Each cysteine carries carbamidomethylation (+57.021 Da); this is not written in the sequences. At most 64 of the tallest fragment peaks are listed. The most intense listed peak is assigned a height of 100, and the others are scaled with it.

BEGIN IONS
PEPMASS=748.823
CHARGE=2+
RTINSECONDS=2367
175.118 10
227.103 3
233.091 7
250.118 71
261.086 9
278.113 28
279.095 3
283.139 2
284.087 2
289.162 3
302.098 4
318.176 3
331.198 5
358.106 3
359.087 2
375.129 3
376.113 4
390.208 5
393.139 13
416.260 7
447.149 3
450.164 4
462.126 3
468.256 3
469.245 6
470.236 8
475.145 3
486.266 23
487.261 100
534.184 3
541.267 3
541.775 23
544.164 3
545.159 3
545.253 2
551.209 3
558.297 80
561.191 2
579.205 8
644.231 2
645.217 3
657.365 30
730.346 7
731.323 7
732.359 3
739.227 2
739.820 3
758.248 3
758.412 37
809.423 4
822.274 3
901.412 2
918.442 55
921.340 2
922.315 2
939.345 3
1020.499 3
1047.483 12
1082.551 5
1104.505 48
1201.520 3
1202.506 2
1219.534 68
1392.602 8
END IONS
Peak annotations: 175.12 [y1 +R], 289.16 [y2 +N], 390.21 [y3 +T], 487.26 [y4 +P], 558.30 [y5 +A], 657.37 [y6 +V], 758.41 [y7 +T], 918.44 [y8 +C], 1047.48 [y9 +E], 1104.51 [y10 +G], 1219.53 [y11 +D], 278.11 [b2 +NY], 393.14 [b3 +D], 450.16 [b4 +G], 579.21 [b5 +E], 739.23 [b6 +C], 939.35 [b8 +TV], 469.25 [y4-H2O], 470.24 [y4-NH3], 541.27 [y5-NH3], 901.41 [y8-NH3], 1201.52 [y11-H2O], 1202.51 [y11-NH3], 261.09 [b2-NH3], 375.13 [b3-H2O], 376.11 [b3-NH3], 561.19 [b5-H2O], 822.27 [b7-H2O], 921.34 [b8-H2O], 922.32 [b8-NH3], 250.12 [a2], 551.21 [a5], 739.82 [prec-H2O++], 279.10 [int. YD], 284.09 [int. DGE-H2O], 302.10 [int. DGE], 462.13 [int. DGEC]
Peptide matches:
* NYDGECTVAPTNR (prob. 99%)
PTMs: only the fixed ones; Explained intensity: 82%; Bond coverage: 11 of 12; Measured neutral mass: 1495.631 Da; Stretches of unproven order: N1-Y2

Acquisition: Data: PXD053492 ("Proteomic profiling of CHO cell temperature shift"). The sample comes from Cricetulus griseus. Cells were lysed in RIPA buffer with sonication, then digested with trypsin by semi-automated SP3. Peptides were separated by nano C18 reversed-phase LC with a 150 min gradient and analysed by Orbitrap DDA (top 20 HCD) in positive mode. Protease for the digest: trypsin. The mass spectrometer used was Orbitrap Eclipse, with HCD as the fragmentation method.